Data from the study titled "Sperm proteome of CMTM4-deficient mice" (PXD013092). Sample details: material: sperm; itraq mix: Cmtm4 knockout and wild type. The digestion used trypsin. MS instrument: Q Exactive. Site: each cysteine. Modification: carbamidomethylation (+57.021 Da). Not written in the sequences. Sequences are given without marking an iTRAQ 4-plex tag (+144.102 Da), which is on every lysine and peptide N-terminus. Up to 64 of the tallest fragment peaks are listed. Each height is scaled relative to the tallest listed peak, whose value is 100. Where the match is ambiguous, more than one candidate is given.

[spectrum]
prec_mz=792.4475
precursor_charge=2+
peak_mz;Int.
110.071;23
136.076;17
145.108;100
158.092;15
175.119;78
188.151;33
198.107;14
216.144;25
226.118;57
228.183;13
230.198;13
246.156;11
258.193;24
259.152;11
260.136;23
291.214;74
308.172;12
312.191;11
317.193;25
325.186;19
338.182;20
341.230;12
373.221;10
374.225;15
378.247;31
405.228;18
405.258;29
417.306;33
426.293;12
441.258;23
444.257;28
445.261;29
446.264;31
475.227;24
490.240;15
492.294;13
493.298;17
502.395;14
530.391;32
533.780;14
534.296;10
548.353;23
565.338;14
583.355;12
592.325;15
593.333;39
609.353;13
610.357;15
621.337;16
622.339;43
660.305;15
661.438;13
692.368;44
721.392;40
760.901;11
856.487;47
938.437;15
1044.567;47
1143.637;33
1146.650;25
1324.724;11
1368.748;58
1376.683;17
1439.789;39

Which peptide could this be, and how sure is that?
APQVSTPTLVEAAR (confidence 99%)

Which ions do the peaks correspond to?
y1 (175.119), y2 (246.156), y3 (317.193), y8 (856.487), y10 (1044.567), y11 (1143.637), y13 (1368.748), b1 (216.144), b3 (441.258), y1-NH3 (158.092), b5-H2O (609.353), a1 (188.151), int(PTL) (312.191), int(PQV) (325.186), tag ion (145.108)

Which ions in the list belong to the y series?
y1, y2, y3, y8, y10, y11 and y13.